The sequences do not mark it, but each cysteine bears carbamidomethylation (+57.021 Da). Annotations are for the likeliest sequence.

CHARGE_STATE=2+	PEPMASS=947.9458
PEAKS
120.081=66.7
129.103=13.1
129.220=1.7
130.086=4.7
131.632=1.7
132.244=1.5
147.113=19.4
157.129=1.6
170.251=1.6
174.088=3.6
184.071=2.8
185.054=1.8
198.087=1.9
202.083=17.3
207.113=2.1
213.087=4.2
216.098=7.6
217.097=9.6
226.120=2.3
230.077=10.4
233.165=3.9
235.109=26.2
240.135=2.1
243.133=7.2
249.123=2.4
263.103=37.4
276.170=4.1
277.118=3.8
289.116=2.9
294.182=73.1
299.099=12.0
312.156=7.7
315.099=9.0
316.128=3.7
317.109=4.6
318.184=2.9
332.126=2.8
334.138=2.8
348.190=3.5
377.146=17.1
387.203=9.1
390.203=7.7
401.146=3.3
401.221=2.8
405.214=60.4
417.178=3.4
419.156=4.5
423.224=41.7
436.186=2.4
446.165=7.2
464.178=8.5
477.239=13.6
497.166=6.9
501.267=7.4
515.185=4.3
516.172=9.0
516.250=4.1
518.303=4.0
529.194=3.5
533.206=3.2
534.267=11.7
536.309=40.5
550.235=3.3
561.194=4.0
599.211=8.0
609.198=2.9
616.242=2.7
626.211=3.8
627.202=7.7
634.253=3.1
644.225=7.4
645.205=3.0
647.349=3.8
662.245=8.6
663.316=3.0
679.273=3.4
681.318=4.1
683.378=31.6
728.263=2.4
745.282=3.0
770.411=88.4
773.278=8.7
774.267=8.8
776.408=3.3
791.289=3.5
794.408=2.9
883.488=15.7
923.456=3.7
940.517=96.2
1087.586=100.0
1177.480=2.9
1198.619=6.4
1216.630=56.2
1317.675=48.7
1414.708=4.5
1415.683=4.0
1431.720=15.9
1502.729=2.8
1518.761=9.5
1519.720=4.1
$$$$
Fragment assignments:
mz,ion
120.081,imm. F
129.103,y1-H2O
130.086,y1-NH3
147.113,y1
174.088,NS-CO internal
184.071,NS-H2O internal
198.087,NT-H2O internal
202.083,NS internal
216.098,NT internal
230.077,DN internal
235.109,a2
243.133,IE internal
249.123,EF-CO internal
263.103,b2
276.170,y2-H2O
277.118,EF internal
294.182,y2
299.099,DNS-H2O internal
316.128,NSN internal
317.109,DNS internal
318.184,FGI internal
334.138,EFG internal
348.190,ISF internal
377.146,b3
390.203,FIE internal
405.214,y3-H2O
423.224,y3
436.186,a4
446.165,b4-H2O
464.178,b4
477.239,SFIE internal
518.303,y4-H2O
536.309,y4
561.194,b5-NH3
662.245,b6-NH3
679.273,b6
683.378,y5
770.411,y6
791.289,b7-NH3
883.488,y7
940.517,y8
1087.586,y9
1198.619,y10-H2O
1216.630,y10
1317.675,y11
1431.720,y12
1518.761,y13
Sequence: FDNSNTEFGISFIEFK
ID confidence: 0.99
Lower-ranked matches: none
Matched intensity: 81% | Backbone bonds with an ion: 14 of 15 | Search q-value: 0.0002 | From protein: Uncharacterized protein LOC113494674 (LOC113494674, A0A7E5VKN5) | Protein positions: 489-504 | Neutral mass: 1893.877 Da | Residues the ladder does not order: F1-D2

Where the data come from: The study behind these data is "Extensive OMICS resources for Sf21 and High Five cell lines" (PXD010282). Organisms in this study: Spodoptera frugiperda and Trichoplusia ni. Conditions of this sample: strain: High Five; material: cells; extract: tryptic peptides, high pH reversed-phase prefractionated; method: MaxQuant Andromeda peak list, HCD FTMS. Digested with trypsin. Processing: isotope clusters collapsed and converted to charge 1; other peaks left as measured.